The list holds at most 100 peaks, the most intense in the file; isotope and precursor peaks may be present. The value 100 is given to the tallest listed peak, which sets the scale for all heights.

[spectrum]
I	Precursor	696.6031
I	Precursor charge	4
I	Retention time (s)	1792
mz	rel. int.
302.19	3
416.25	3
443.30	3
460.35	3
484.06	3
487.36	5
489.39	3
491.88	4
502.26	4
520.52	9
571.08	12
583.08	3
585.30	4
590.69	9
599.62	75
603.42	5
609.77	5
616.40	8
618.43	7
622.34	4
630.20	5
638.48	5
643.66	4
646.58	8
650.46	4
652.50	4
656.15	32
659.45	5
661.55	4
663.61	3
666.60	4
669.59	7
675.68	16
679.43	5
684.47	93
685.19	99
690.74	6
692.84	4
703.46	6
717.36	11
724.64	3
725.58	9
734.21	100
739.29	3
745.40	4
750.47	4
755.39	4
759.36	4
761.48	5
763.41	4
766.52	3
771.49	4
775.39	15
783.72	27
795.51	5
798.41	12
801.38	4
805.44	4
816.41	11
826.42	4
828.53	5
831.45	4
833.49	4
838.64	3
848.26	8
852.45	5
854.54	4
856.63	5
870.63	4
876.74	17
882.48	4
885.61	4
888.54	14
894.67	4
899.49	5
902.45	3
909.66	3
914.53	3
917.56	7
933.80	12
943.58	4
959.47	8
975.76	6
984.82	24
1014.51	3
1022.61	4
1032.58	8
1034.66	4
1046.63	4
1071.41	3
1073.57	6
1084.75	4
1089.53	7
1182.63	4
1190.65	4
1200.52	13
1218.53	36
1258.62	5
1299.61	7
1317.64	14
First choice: AGESAAETVTDGEVVGLGTGSTAAHAIRR, confident
Precursor error: -0.5 ppm; Cleavages seen: 16 of 28; Order taken from the database: A1-A5, G20-A24, H25-R29
Matched peaks: b5 416.25; b6 487.36; y10++ 520.52; y11++ 571.08; y12++ 599.62; b7 616.40; y5 652.50; y13++ 656.15; y14-H2O++ 675.68; y14++ 684.47; b8 717.36; y15++ 734.21; y16++ 783.72; b9-H2O 798.41; b9 816.41; y17++ 848.26; y18++ 876.74; b10 917.56; y19++ 933.80; y20++ 984.82; b11 1032.58; b12 1089.53; b13-H2O 1200.52; b13 1218.53; b14 1317.64

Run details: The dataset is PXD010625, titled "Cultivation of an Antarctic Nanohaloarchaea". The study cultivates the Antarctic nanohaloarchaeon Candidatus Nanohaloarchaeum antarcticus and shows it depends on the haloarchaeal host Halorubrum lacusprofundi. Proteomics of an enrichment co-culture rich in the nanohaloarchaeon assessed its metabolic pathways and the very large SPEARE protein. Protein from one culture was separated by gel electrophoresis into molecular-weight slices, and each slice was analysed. Recorded for this sample: run type: fraction series; organism: Candidatus Nanohaloarchaeum antarcticus with Halorubrum lacusprofundi (enrichment co-culture); material: cells (whole cell protein extract); extract: SDS-PAGE gel slice, in-gel trypsin digest; fraction: gel slice below 52 kDa. Proteolytic enzyme: trypsin. Note that the instrument was Orbitrap Fusion Lumos. Fragment m/z values are accurate only to about 0.5.